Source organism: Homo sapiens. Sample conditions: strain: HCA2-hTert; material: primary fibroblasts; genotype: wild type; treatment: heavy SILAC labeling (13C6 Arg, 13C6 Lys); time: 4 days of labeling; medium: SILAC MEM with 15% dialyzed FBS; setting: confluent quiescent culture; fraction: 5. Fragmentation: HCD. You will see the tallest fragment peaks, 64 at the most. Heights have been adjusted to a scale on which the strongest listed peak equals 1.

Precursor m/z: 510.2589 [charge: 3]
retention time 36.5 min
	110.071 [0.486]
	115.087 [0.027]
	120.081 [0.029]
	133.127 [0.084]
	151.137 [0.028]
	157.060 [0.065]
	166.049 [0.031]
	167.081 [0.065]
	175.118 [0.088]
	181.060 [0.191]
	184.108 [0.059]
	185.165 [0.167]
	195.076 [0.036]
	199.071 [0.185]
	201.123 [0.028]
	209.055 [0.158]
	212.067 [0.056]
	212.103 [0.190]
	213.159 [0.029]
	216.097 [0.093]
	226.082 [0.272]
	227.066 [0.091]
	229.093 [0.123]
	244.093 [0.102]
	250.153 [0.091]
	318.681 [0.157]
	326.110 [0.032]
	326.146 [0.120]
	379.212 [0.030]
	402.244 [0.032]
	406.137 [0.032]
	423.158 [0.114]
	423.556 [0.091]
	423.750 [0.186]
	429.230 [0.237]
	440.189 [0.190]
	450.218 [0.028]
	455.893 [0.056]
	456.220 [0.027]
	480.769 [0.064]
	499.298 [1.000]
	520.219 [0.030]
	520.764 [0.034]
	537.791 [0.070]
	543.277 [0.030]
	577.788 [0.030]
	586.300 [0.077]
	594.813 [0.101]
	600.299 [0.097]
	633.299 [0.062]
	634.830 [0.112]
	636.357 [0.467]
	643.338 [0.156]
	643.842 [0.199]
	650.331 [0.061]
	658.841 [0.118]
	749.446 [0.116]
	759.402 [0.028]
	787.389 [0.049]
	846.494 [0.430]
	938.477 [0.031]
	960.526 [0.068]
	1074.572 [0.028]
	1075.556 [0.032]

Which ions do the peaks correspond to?
y1 +R = 175.118, y3 +NL = 402.244, y4 +P = 499.298, y4++ = 250.153, y5 +H = 636.357, y5++ = 318.681, y6 +I = 749.446, y7 +P = 846.494, y7++ = 423.750, y8 +N = 960.526, y8++ = 480.769, y9 +N = 1074.572, y9++ = 537.791, y10++ +N = 594.813, y11++ +P = 643.338, y11+++ = 429.230, b2 +EN = 244.093, y10-NH3++ = 586.300, y11-NH3++ = 634.830, b2-H2O = 226.082, b2-NH3 = 227.066, a2 = 216.097, int(NP-CO) = 184.108, int(NP) = 212.103, int(NN) = 229.093, int(NPN) = 326.146, int(NPNN) = 440.189, immonium H = 110.071, y11++ M+1 = 643.842

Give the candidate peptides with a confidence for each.
ENPNNNPIHPNLR
ID confidence: 99%